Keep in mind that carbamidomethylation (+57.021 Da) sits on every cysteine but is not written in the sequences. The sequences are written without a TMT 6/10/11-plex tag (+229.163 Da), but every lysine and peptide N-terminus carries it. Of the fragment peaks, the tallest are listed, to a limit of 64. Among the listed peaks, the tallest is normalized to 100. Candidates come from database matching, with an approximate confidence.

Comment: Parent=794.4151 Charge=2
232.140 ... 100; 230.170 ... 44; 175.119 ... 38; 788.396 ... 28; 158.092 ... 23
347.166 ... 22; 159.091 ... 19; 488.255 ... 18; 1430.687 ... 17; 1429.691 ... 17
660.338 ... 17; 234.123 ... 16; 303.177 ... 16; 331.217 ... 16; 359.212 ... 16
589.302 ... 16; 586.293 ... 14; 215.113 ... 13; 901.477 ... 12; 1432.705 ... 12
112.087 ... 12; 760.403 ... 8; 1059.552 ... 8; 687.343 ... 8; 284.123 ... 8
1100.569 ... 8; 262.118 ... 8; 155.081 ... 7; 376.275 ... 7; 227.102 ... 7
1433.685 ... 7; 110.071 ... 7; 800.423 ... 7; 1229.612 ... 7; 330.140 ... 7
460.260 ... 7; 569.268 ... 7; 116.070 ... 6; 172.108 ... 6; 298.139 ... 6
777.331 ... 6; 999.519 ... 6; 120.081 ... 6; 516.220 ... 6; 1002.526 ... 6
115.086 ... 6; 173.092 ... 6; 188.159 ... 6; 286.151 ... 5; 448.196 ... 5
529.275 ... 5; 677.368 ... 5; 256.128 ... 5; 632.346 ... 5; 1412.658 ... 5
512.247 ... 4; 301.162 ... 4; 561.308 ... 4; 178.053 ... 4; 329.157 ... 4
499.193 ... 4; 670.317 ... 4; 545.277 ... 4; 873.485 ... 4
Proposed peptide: EETAQLTGPEAGR [99%]
Mods: only the fixed ones | Formula: C63[13C]4H111N18[15N]O25 | Precursor mass error: +3.4 ppm | Matched intensity: 71% | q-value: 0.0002 | Protein: Protein PRRC2A (PRRC2A, P48634) | Location: 888-900 | Organism: Homo sapiens
Ion assignments: 232.140 y2+ | 230.170 cleaved tag | 175.119 y1+ | 788.396 b5+ | 158.092 y1-NH3+ | 488.255 b2+ | 660.338 b4+ | 303.177 y3+ | 331.217 a1+ | 359.212 b1+ | 589.302 b3+ | 586.293 y6+ | 215.113 y2-NH3+ | 901.477 b6+ | 112.087 imm(R-NH3) | 760.403 a5+ | 1059.552 b8+ | 687.343 y7+ | 284.123 internal GPE | 1100.569 y11+ | 155.081 internal GP | 227.102 internal PE | 800.423 y8+ | 1229.612 y12+ | 460.260 a2+ | 569.268 y6-NH3+ | 298.139 internal PEA | 999.519 y10+ | 1002.526 b7+ | 173.092 internal TA | 286.151 y3-NH3+ | 529.275 y5+ | 256.128 internal TGP | 632.346 a4+ | 512.247 y5-NH3+ | 561.308 a3+ | 670.317 y7-NH3+ | 873.485 a6+

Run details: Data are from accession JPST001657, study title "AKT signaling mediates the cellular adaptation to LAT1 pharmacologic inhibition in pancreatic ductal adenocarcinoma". The specimen is from Homo sapiens. Recorded for this sample: strain: MIA PaCa-2; material: cells. Digested with trypsin. Recorded on Q Exactive.